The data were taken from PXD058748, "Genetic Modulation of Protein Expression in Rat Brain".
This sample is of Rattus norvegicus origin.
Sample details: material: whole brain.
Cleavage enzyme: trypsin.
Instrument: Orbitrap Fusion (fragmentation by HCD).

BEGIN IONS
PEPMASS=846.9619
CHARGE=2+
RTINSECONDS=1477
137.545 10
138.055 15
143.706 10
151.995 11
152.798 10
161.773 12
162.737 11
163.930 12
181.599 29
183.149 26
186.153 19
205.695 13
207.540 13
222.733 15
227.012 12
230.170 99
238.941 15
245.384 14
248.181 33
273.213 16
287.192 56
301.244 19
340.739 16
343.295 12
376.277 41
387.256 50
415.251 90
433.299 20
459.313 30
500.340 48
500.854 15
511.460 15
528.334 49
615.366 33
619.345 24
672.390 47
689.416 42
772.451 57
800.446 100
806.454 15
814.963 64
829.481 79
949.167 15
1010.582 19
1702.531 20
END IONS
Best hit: (tmt)-GQLSGQPLC(cam)M(ox)K(tmt) (confidence 99%)
Modified residues: a TMT 6/10/11-plex tag on the N-terminus, carbamidomethylation on C9, oxidation on M10 and a TMT 6/10/11-plex tag on K11; Chemical formula: C66[13C]8H127N17[15N]2O21S2; Theoretical neutral mass: 1691.9104 Da; Precursor mass error: -0.7 ppm; Share of listed intensity explained: 65%; Bond coverage: 8 of 10; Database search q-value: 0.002; Organism: Rattus norvegicus
Annotated peaks:
- 376.277: y1
- 287.192: b1
- 415.251: b2
- 528.334: b3
- 615.366: b4
- 672.390: b5
- 800.446: b6
- 1010.582: b8
- 459.313: y2-CH4SO
- 619.345: y3-CH4SO
- 829.481: y5-CH4SO
- 387.256: a2
- 500.340: a3
- 772.451: a6
- 814.963: precursor-CH4SO++
- 230.170: cleaved tag